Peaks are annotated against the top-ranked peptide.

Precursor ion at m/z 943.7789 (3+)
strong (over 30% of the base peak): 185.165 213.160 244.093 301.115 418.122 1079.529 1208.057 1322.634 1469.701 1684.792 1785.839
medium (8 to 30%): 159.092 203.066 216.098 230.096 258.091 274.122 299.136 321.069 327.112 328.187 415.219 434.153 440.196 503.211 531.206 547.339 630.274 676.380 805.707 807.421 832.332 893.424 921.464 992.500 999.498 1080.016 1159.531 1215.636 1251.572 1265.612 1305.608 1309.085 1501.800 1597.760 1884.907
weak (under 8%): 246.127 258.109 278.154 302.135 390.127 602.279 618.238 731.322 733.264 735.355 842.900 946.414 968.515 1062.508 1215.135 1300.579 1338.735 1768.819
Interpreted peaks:
y2 +MK: 278.15
y4 +RI: 547.34
y5 +E: 676.38
y6 +M: 807.42
y7 +N: 921.46
y8 +A: 992.50
y9 +S: 1079.53
y10 +W: 1265.61
y11 +G: 1322.63
y12 +F: 1469.70
y12^2: 735.36
y13 +Q: 1597.76
y14 +S: 1684.79
y14^2: 842.90
y15 +T: 1785.84
y15^2: 893.42
y16 +V: 1884.91
y17^2 +I: 999.50
y19^2 +C[+57.0215]C[+57.0215]: 1159.53
y20^2 +P: 1208.06
y21^2 +S: 1251.57
y22^2 +D: 1309.09
b2 +LV: 213.16
b3 +D: 328.19
b4 +S: 415.22
b7 +PC[+57.0215]C[+57.0215]: 832.33
y9-17: 1062.51
y11-17: 1305.61
y15-17: 1768.82
y22-17^2: 1300.58
a2: 185.17
internal-DS: 203.07
internal-SQ: 216.10
internal-PC[+57.0215]-28: 230.10
internal-C[+57.0215]I-28: 246.13
internal-PC[+57.0215]: 258.09
internal-C[+57.0215]I: 274.12
internal-VDS: 302.14
internal-C[+57.0215]C[+57.0215]: 321.07
internal-PC[+57.0215]C[+57.0215]: 418.12
internal-C[+57.0215]C[+57.0215]I: 434.15
internal-PC[+57.0215]C[+57.0215]I: 531.21
internal-PC[+57.0215]C[+57.0215]IV: 630.27
internal-PC[+57.0215]C[+57.0215]IVT: 731.32
imm. W: 159.09
Suggested sequence: LVDSPC[+57.0215]C[+57.0215]IVTSQFGWSANMERIMK
Match confidence: 99%
Modifications: carbamidomethylation on C6 and carbamidomethylation on C7; Matched intensity: 81%; Bonds covered: 19 of 23; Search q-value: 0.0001; Measured neutral mass: 2828.315 Da

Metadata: Sample origin: Drosophila melanogaster. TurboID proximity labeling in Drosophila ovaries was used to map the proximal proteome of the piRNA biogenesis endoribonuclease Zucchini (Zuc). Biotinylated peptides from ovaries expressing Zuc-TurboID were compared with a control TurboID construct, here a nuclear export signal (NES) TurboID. The proteins were cleaved with trypsin. Spectra from Orbitrap Eclipse, fragmentation method HCD.